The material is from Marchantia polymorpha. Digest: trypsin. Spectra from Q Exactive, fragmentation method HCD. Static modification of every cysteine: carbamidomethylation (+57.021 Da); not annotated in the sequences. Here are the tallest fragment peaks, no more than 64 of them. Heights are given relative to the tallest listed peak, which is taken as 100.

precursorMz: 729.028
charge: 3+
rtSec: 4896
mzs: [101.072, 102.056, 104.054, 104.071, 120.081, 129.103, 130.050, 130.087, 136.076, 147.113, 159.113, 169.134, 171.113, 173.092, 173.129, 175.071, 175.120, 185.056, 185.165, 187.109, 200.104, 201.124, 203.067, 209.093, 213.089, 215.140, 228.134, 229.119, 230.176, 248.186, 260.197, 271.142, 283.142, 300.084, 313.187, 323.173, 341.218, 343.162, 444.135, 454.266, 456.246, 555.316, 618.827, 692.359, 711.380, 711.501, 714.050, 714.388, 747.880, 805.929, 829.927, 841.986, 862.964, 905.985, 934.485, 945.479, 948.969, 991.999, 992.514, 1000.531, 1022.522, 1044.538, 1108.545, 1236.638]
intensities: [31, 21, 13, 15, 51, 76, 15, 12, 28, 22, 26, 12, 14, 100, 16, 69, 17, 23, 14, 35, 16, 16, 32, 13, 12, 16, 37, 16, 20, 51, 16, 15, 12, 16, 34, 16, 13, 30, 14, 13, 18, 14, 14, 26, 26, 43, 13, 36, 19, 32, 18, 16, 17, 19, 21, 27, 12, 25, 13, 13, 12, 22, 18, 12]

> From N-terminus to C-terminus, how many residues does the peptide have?
Length: 20 residues.

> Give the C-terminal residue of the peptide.
K, lysine.

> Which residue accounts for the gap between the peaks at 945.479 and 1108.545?
A residue mass of 163.063, that of tyrosine (Y), matches the observed gap of 163.066.

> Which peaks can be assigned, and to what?
imm Q 101.072 | imm E 102.056 | imm F 120.081 | y1-H2O 129.103 | y1-NH3 130.087 | imm Y 136.076 | y1 147.113 | a2 175.071 | b2-H2O 185.056 | b2 203.067 | y2 260.197 | b3-H2O 300.084 | internal-IVQ 341.218 | b5-H2O 444.135 | y11 2+ 618.827 | y12 2+ 692.359 | y13-NH3 2+ 747.880 | y14 2+ 805.929 | y16 2+ 905.985 | y17 2+ 934.485 | y9 945.479 | y18 2+ 991.999 | y10 1108.545 | y11 1236.638

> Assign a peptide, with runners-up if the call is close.
DSDGSIVQFKYGEDGIDVLK
Confidence: 0.99
Runners-up: nothing close

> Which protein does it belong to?
DNA-directed RNA polymerase subunit (AXG93_4542s1070, A0A176W301), residues 1067 to 1086 (not unique: other genes encoding it, 1).

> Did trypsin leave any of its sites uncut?
1 skipped, after K10.

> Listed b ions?
b2.

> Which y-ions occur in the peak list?
y1, y2, y9, y10, y11, y12, y14, y16, y17 and y18.